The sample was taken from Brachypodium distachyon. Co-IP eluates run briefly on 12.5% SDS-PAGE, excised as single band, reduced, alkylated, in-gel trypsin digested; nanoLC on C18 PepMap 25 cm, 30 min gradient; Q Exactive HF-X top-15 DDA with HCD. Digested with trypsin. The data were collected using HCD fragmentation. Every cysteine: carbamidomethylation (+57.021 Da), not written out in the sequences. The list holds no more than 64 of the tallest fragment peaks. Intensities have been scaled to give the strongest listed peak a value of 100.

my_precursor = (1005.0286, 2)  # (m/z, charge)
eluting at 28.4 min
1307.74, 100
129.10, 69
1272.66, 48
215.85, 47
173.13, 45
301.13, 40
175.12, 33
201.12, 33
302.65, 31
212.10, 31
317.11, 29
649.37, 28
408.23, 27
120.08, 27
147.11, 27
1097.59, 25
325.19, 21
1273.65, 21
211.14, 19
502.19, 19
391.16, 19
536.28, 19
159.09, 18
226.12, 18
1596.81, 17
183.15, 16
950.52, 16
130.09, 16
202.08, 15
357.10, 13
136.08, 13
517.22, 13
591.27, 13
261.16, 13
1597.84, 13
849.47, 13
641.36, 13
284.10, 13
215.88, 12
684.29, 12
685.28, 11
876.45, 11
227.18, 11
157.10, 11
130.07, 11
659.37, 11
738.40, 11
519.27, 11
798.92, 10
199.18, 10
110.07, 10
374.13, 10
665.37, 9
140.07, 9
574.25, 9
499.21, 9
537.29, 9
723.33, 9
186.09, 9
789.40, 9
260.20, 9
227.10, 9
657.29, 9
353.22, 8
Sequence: TVSNDGQPIFTTVLQFNK (0.99)
Modifications: none
Chemical formula: C90H141N23O29
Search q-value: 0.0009
Protein match: Puromycin-sensitive aminopeptidase (LOC100838708, A0A0Q3F8V4)
Protein positions: 614-631
Taxon: Brachypodium distachyon
Residues whose order the peaks leave open: T1-V2, S3-D5, P8-I9, T12-V13
Peak assignments:
120.08 F immonium
129.10 y1-H2O
130.09 y1-NH3
147.11 y1
173.13 a2
201.12 b2
261.16 y2
317.11 int(SND)
374.13 int(SNDG)
408.23 y3
499.21 b5-H2O
517.22 b5
536.28 y4
574.25 b6
649.37 y5
684.29 b7-H2O
685.28 b7-NH3
738.40 y13-NH3++
849.47 y7
950.52 y8
1097.59 y9
1307.74 y11